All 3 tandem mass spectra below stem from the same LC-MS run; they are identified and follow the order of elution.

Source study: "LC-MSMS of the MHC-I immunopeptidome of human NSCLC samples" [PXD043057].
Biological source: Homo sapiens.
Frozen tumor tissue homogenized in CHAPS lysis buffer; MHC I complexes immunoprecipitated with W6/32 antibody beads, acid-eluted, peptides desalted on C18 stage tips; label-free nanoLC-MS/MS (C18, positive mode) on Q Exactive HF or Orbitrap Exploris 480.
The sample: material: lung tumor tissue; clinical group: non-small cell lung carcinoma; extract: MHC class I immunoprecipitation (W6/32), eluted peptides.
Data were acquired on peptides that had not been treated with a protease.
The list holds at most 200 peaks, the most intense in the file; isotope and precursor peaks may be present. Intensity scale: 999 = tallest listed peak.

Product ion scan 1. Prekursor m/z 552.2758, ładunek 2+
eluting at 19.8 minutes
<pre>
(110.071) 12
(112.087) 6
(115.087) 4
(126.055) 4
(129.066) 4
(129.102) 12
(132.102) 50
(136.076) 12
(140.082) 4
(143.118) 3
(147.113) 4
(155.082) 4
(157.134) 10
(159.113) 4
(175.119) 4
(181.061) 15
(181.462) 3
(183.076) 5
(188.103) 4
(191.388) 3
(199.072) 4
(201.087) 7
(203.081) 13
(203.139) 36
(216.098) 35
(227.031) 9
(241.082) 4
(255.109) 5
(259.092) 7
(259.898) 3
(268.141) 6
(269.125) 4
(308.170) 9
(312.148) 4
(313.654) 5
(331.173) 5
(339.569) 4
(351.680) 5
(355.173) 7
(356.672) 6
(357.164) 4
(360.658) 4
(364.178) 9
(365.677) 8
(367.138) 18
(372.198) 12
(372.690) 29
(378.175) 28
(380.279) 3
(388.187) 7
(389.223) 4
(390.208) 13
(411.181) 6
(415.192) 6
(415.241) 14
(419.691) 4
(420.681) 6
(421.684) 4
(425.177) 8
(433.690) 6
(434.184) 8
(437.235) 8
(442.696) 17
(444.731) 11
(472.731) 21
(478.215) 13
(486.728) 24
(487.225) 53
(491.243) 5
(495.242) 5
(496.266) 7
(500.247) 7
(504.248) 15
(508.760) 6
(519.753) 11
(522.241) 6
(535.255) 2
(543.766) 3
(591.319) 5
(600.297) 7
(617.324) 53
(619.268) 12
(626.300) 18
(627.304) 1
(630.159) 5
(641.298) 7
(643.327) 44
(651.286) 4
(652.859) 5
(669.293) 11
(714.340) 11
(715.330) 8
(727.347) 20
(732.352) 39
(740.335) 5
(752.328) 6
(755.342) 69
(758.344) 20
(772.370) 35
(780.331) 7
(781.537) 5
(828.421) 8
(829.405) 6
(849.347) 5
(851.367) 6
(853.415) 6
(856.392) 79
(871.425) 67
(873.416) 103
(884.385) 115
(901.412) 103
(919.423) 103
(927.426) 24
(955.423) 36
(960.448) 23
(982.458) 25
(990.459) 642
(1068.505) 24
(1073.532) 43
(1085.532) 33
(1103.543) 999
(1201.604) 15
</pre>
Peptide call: SQRDREEAL - 99%
Modifications: none | Explained intensity: 56% | Residues the ladder does not order: none
Assignments: {"132.102": "y1", "203.139": "y2", "617.324": "y5", "732.352": "y6", "444.731": "y7²⁺", "508.760": "y8²⁺", "216.098": "b2", "372.198": "b3", "487.225": "b4", "643.327": "b5", "772.370": "b6", "901.412": "b7", "486.728": "b8²⁺", "600.297": "y5-NH3", "714.340": "y6-H2O", "715.330": "y6-NH3", "871.425": "y7-NH3", "500.247": "y8-NH3²⁺", "199.072": "b2-NH3", "355.173": "b3-NH3", "626.300": "b5-NH3", "313.654": "b5-NH3²⁺", "755.342": "b6-NH3", "378.175": "b6-NH3²⁺", "884.385": "b7-NH3", "442.696": "b7-NH3²⁺", "955.423": "b8-NH3", "478.215": "b8-NH3²⁺", "188.103": "a2", "873.416": "a7", "543.766": "p-NH3²⁺", "1103.543": "p", "415.192": "internal-REE", "112.087": "immonium R-NH3", "627.304": "b5-NH3 isotope"}

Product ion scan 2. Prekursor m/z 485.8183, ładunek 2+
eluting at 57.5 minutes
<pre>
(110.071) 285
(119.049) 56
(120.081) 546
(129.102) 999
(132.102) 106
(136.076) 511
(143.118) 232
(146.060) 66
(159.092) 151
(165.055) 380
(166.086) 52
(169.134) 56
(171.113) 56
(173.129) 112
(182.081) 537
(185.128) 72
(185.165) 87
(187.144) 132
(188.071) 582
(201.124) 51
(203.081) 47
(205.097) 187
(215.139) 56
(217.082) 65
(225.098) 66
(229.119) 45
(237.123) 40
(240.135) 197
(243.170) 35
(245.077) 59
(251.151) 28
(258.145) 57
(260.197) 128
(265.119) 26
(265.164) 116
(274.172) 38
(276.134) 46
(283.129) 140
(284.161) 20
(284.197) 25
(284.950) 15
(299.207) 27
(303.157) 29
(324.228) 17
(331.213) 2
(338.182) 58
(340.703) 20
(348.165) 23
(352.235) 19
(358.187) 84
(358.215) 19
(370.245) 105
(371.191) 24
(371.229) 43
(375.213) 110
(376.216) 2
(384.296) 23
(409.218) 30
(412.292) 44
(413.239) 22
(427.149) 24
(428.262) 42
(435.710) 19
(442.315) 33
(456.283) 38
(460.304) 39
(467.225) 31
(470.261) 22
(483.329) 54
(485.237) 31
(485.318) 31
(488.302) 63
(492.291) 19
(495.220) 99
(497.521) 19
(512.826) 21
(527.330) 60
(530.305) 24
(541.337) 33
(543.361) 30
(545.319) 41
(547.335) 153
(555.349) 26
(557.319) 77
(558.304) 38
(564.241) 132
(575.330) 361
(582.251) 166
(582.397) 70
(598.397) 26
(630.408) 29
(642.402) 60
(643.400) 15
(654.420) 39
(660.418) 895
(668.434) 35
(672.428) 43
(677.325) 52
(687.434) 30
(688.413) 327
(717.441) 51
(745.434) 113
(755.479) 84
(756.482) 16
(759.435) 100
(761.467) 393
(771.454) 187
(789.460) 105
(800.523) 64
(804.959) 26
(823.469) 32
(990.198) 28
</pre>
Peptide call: GLKALVEKL - 90%
Modifications: none | Explained intensity: 9% | Protein match: Lysine-specific demethylase 2B (KDM2B, Q8NHM5) | Location: 516-524 | Residues the ladder does not order: G1-L2
Assignments: {"132.102": "y1", "260.197": "y2", "488.302": "y4", "672.428": "y6", "800.523": "y7", "171.113": "b2", "299.207": "b3", "370.245": "b4", "483.329": "b5", "582.397": "b6", "243.170": "y2-NH3", "371.229": "y3-H2O", "654.420": "y6-H2O", "352.235": "b4-H2O", "143.118": "a2"}

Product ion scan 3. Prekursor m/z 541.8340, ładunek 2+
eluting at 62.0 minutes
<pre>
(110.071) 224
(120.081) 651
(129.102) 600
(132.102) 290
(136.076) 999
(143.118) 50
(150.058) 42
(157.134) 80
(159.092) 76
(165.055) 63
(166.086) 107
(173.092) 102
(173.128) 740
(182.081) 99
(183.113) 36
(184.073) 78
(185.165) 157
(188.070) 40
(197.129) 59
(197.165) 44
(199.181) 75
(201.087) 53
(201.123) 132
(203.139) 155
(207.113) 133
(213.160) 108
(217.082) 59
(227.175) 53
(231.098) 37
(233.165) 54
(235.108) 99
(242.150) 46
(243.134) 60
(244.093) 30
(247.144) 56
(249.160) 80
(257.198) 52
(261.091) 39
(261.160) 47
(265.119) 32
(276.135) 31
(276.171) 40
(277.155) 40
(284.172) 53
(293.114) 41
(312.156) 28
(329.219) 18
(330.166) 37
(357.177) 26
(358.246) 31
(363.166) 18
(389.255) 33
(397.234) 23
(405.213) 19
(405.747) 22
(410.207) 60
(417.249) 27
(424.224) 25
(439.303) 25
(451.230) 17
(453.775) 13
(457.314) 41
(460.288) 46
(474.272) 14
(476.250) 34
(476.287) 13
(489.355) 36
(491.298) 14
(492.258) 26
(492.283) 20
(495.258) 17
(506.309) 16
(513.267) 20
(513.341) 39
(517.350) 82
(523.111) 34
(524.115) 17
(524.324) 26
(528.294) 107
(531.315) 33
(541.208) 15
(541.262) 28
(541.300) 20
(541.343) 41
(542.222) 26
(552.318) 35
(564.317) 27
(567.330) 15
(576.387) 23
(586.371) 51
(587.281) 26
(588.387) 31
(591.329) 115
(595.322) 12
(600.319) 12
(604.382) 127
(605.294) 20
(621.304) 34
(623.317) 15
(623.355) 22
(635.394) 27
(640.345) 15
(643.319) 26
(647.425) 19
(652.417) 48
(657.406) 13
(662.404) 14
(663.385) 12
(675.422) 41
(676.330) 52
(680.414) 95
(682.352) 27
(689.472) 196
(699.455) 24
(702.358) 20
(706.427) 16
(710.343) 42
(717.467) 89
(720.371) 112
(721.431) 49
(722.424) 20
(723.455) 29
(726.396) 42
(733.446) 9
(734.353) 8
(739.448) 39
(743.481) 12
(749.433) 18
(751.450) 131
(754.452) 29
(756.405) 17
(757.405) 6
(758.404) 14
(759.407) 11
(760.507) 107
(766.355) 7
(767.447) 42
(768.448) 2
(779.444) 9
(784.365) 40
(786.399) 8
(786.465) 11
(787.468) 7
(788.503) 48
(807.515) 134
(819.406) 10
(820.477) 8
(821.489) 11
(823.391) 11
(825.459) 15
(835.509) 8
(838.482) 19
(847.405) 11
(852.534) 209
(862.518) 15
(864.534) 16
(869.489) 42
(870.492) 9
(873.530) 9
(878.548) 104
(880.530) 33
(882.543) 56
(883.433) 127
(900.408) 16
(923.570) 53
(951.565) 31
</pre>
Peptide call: SLKKFIYAL - 99%
Modifications: none | Explained intensity: 40% | Protein match: HEAT repeat-containing protein 1 (HEATR1, Q9H583) | Location: 792-800 | Residues the ladder does not order: S1-L2
Assignments: {"132.102": "y1", "203.139": "y2", "754.452": "y6", "882.543": "y7", "201.123": "b2", "329.219": "b3", "457.314": "b4", "604.382": "b5", "717.467": "b6", "880.530": "b7", "951.565": "b8", "476.287": "b8²⁺", "183.113": "b2-H2O", "439.303": "b4-H2O", "586.371": "b5-H2O", "699.455": "b6-H2O", "862.518": "b7-H2O", "173.128": "a2", "576.387": "a5", "689.472": "a6", "852.534": "a7", "923.570": "a8", "389.255": "internal-KFI", "424.224": "internal-FIY", "495.258": "internal-FIYA", "517.350": "internal-LKKF", "552.318": "internal-KFIY", "120.081": "immonium F", "136.076": "immonium Y"}